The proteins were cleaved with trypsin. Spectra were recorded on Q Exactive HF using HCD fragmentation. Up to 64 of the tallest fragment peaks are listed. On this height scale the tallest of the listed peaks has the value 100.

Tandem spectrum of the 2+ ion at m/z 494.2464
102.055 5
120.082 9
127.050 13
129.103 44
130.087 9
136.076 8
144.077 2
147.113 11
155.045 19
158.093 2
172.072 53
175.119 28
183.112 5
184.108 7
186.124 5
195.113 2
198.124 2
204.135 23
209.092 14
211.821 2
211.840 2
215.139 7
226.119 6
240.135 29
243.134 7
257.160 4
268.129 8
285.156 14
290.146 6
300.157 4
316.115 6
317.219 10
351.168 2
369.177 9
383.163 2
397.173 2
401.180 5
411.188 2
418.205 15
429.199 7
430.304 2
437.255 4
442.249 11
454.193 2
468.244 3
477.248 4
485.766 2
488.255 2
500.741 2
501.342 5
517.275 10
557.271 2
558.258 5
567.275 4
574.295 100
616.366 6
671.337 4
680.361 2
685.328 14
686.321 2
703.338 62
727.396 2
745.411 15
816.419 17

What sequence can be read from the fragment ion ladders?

The precursor is at m/z 494.2464, its charge is 2+, and its neutral mass is 986.478 Da.

Beginning at water plus a proton (19.018), read the y ions from the C-terminus:
y1 175.119: +156.101 = R
y2 290.146: +115.027 = D
y3 418.205: +128.059 = Q
y4 517.275: +99.070 = V
y5 574.295: +57.020 = G
y6 703.338: +129.043 = E
y7 816.419: +113.081 = L/I
Taking the last y ion from MH+ leaves 171.07 = a gap (could be G + N, in either order)

The b-ion series, read from the N-terminus, with a start of 1.007 (one proton):
b2 172.072: +171.065 = a gap (could be G + N, in either order)
b3 285.156: +113.084 = L/I

So far the sequence reads (171.065 Da)LEGVQDR, with masses in place of the unread parts. L is written for L/I.

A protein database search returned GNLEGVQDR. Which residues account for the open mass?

171.065 Da is GN, whose residues add up to 171.064.
The whole peptide comes to 986.478 Da, against 986.478 measured.

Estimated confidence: 0.99
Peak assignments:
175.12	y1
290.15	y2
418.21	y3
517.28	y4
574.30	y5
703.34	y6
816.42	y7
172.07	b2
285.16	b3
158.09	y1-NH3
401.18	y3-NH3
557.27	y5-NH3
685.33	y6-H2O
155.05	b2-NH3
268.13	b3-NH3
397.17	b4-NH3
454.19	b5-NH3
144.08	a2
257.16	a3
215.14	LE-CO internal
243.13	LE internal
300.16	LEG internal
102.06	immonium E